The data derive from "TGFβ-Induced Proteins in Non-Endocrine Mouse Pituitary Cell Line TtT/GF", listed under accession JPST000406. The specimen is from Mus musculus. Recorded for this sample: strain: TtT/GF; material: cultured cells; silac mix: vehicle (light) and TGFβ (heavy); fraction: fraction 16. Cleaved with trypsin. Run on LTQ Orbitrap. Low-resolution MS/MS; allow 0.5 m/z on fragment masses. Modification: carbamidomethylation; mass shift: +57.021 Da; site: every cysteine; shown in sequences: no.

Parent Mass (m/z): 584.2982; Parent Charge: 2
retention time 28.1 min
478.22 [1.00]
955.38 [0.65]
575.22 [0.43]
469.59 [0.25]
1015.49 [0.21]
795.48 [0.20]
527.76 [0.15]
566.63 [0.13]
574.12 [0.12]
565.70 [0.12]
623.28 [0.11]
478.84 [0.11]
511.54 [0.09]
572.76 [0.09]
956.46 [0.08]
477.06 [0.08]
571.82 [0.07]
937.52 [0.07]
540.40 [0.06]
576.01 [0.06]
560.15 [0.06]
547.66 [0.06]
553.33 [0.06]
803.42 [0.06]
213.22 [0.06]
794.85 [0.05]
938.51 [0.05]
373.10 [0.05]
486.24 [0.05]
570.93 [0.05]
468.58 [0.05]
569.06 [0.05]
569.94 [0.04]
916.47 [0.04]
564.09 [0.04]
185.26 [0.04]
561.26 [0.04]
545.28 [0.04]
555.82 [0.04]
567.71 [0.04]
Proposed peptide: LVCGDHSFVK[Label:13C(6)]
ID confidence: 0.99
Modified residues: a heavy SILAC label on K10
Molecular formula: C45[13C]6H80N14O15S
Calculated monoisotopic mass: 1166.5850 Da
Mass error: -2.7 ppm
Intensity explained: 63%
Cleavages seen: 7 of 9
Residues whose order the peaks leave open: G4-D5, S7-F8
Peak labels: [(486.24, "y4"), (623.28, "y5"), (795.48, "y7"), (955.38, "y8"), (478.22, "y8²⁺"), (527.76, "y9²⁺"), (213.22, "b2"), (373.10, "b3"), (545.28, "b5"), (916.47, "b8"), (1015.49, "b9"), (937.52, "y8-H2O"), (185.26, "a2"), (575.22, "precursor-H2O²⁺"), (956.46, "y8 M+1")]